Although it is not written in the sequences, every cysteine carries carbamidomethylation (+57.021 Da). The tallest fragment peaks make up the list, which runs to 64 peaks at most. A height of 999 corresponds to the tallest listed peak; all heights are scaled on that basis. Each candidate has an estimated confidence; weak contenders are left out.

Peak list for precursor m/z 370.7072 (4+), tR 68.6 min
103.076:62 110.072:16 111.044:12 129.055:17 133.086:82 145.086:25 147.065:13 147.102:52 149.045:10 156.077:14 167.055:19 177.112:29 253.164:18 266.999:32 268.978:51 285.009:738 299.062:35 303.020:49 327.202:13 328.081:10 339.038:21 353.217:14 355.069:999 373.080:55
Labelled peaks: none
What it could be: unknown

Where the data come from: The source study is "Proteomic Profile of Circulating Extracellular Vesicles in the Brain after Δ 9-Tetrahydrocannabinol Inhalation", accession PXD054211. Material from Rattus norvegicus was analysed. Experimental condition: strain: Wistar; material: cerebrospinal fluid extracellular vesicles; extract: size-exclusion EV isolation, RIPA lysis, tryptic digest. The protein sample was treated with trypsin for digestion. Instrument used: Q Exactive HF-X.